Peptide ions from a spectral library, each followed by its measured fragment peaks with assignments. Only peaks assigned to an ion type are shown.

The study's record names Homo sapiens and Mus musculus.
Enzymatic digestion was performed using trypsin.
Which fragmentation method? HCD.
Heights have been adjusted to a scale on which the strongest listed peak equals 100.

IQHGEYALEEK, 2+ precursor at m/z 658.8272
110.0711  35% (immonium H)
129.1021  30% (y1-H2O)
130.0860  12% (y1-NH3)
147.1125  25% (y1)
195.0877  4% (HG internal)
225.1236  11% (b2-NH3)
242.1498  20% (b2)
258.1448  19% (y2-H2O)
276.1559  19% (y2)
324.1300  4% (HGE internal)
361.1985  5% (b3-H2O)
379.2076  19% (b3)
387.1867  9% (y3-H2O)
405.2008  7% (y3)
518.2829  8% (y4)
529.2511  7% (y9-H2O(2+))
538.2560  100% (y9(2+))
565.2780  5% (b5)
589.3173  8% (y5)
593.2791  26% (y10-H2O(2+))
593.7726  32% (y10-NH3(2+))
602.2831  7% (y10(2+))
649.8235  4% (prec-H2O(2+))
728.3419  6% (b6)
752.3847  12% (y6)
781.3640  4% (b7-H2O)
799.3708  14% (b7)
881.4232  11% (y7)
912.4473  10% (b8)
938.4458  65% (y8)
1041.4991  11% (b9)
1057.4828  8% (y9-H2O)
1075.5063  81% (y9)
1170.5602  3% (b10)
1186.5555  4% (y10-NH3)
Confidence: confident